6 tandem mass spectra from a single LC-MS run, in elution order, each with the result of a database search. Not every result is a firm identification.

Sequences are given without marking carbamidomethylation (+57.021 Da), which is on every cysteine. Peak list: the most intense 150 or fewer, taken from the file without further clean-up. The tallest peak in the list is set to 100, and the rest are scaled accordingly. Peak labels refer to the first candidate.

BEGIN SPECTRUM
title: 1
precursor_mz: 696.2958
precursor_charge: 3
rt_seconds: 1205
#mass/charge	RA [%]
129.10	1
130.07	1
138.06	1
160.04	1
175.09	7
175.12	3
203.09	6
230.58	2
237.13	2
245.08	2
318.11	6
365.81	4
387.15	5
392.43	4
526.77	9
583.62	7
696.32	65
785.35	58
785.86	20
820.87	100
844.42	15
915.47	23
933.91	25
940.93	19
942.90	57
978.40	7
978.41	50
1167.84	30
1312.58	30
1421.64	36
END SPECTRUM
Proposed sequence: no reliable match

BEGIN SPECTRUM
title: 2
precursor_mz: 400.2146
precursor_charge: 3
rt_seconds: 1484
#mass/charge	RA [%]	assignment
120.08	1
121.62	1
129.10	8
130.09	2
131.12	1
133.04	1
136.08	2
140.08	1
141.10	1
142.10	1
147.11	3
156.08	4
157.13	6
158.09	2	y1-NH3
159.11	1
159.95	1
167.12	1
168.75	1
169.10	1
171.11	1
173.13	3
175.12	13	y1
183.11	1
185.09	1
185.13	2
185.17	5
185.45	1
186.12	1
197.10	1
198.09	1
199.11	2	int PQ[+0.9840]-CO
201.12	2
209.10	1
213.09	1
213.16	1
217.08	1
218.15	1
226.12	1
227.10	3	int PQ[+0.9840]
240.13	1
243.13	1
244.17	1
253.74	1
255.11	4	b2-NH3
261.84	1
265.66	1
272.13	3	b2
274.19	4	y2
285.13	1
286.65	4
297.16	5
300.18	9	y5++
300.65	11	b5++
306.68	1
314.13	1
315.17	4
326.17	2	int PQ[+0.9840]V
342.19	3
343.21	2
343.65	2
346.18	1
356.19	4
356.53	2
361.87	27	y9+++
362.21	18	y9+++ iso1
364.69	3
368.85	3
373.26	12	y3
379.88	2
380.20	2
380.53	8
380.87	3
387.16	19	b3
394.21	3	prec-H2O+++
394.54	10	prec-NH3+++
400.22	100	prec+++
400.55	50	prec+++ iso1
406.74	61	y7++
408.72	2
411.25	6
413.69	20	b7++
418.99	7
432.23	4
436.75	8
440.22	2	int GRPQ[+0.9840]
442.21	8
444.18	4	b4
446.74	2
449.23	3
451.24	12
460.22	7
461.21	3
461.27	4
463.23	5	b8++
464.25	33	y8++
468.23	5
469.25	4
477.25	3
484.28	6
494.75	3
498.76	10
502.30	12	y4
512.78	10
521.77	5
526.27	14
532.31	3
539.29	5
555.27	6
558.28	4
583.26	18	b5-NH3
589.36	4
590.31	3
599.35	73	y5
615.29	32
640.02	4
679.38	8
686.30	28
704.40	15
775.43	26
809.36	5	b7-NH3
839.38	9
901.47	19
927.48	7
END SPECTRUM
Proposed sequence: DRDGRPQ[+0.9840]VVR 0.99
Molecular formula: C48H83N19O17; Precursor mass error: +0.4 ppm; Protein's organism: Homo sapiens

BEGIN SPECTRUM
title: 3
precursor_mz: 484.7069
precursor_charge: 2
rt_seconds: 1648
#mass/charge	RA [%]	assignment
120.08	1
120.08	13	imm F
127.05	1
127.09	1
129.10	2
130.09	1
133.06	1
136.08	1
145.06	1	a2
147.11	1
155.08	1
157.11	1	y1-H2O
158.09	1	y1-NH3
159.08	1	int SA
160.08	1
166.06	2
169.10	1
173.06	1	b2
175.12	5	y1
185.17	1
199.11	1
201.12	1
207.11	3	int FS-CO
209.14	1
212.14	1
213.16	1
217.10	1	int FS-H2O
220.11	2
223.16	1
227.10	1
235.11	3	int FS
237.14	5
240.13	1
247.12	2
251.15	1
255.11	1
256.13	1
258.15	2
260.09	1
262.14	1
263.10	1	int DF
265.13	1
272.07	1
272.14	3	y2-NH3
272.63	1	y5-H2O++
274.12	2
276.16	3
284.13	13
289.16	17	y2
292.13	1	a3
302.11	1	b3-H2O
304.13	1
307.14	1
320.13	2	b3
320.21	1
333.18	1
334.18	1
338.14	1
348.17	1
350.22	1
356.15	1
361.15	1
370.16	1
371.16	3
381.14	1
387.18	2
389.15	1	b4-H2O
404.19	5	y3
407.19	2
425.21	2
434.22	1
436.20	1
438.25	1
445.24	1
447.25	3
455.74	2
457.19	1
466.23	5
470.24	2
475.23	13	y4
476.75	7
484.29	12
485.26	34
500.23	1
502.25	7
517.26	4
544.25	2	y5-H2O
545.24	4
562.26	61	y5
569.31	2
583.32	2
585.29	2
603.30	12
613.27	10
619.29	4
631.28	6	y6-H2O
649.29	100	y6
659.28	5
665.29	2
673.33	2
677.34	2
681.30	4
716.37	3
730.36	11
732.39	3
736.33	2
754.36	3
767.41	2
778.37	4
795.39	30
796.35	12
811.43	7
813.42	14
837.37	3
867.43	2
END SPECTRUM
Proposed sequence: GDFSSAN[+0.9840]NR 0.99
Molecular formula: C38H57N13O17; Precursor mass error: -0.3 ppm; Protein's organism: Homo sapiens

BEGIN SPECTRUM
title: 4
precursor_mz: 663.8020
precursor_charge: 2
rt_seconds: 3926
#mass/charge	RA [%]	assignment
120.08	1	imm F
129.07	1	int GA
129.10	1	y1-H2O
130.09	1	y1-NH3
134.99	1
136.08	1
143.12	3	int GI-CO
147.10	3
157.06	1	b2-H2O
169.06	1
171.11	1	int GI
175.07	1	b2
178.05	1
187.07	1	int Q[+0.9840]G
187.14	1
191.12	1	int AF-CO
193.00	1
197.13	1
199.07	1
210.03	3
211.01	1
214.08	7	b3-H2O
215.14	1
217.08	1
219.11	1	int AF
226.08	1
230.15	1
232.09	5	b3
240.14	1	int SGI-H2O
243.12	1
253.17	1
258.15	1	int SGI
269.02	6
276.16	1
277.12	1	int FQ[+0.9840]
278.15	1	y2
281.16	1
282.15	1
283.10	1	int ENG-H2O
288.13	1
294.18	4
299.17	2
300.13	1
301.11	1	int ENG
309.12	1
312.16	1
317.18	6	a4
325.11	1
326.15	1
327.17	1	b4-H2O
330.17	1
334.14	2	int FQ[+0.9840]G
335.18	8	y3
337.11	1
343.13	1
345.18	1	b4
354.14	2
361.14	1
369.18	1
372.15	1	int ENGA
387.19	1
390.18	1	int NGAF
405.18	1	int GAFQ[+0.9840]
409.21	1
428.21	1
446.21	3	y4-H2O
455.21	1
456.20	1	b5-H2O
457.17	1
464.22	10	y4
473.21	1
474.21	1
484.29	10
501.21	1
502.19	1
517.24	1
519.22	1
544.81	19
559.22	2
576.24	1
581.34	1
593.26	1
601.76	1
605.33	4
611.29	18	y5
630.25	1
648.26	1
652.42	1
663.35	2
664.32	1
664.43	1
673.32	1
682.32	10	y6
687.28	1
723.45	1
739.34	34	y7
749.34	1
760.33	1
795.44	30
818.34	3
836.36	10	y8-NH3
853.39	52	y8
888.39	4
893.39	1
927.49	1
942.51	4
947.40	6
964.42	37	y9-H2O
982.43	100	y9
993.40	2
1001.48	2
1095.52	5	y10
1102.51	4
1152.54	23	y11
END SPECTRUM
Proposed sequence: SSGIENGAFQ[+0.9840]GMK 0.99
Molecular formula: C55H87N15O21S; Precursor mass error: -2.0 ppm; Protein's organism: Homo sapiens

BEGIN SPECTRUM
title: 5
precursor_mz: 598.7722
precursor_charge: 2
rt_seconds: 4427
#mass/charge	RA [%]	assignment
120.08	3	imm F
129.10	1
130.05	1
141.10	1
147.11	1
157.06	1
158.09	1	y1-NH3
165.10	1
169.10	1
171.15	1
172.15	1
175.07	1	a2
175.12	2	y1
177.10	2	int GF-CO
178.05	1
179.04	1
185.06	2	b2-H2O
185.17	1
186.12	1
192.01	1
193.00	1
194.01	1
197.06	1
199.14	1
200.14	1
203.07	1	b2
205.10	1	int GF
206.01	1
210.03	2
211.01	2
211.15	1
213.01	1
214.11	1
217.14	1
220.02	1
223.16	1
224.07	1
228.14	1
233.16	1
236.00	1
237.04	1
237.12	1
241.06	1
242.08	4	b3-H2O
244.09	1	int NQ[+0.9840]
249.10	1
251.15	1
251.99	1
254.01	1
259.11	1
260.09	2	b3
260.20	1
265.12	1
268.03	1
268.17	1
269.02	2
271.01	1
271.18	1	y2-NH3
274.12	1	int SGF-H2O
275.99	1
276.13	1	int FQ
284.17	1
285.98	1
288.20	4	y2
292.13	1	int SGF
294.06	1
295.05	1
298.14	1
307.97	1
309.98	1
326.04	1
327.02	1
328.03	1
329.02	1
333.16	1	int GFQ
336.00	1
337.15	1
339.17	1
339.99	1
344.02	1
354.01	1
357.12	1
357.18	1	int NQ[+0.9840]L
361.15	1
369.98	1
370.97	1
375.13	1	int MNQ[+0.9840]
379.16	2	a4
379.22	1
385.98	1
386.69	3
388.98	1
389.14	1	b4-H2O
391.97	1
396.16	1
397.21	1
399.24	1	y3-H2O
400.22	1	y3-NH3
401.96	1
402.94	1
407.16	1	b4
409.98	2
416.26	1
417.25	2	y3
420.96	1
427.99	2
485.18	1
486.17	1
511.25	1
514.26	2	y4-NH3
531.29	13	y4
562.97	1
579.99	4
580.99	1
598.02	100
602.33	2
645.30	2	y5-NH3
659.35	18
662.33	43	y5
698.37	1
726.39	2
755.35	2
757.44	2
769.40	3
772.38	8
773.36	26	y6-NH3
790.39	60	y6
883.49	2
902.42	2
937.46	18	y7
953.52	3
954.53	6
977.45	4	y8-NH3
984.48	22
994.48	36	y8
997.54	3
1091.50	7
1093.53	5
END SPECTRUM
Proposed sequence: DSGFQMNQ[+0.9840]LR 0.60 / DSGFQMN[+0.9840]QLR 0.35
These differ only in where the modification sits.
Protein's organism: Homo sapiens

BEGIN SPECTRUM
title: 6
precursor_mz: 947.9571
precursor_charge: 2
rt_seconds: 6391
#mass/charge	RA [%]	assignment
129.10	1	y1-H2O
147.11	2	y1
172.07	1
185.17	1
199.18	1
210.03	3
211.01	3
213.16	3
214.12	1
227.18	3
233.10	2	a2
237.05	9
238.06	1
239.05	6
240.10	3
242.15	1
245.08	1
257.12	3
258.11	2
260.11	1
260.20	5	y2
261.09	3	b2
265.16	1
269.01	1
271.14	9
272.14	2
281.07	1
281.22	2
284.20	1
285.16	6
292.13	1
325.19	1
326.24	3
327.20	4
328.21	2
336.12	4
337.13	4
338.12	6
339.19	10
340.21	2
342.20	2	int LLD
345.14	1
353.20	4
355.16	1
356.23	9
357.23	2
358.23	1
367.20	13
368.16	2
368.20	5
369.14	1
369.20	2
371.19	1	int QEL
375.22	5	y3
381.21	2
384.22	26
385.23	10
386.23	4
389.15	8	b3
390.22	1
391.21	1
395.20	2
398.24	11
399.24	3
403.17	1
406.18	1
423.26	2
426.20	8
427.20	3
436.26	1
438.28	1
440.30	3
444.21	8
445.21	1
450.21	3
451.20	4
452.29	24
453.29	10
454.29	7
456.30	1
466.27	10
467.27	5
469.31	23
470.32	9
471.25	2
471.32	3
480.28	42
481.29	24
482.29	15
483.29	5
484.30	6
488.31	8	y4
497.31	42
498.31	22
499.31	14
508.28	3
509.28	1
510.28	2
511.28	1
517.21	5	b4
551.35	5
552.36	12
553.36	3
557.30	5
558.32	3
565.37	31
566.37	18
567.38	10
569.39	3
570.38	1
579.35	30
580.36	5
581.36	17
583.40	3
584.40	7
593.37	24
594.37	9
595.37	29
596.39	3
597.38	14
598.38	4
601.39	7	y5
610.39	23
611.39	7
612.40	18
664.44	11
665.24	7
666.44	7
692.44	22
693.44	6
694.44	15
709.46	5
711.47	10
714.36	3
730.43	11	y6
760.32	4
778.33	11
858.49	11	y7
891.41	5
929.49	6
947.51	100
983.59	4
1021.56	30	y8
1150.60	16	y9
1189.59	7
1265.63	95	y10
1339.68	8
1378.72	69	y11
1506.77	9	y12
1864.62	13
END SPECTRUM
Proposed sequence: MQ[+0.9840]QQLDEYQELLDIK 0.98
Molecular formula: C82H131N19O30S; Precursor mass error: -1.8 ppm; Protein's organism: Homo sapiens

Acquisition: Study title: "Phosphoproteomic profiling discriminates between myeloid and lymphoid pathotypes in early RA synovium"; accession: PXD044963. The biological source of the sample is Homo sapiens. Sample conditions: material: synovial tissue biopsy; clinical group: rheumatoid arthritis, myeloid pathotype; treatment: none (treatment-naive); extract: total proteome. The peptides result from digestion with trypsin. The mass spectrometer was Q Exactive.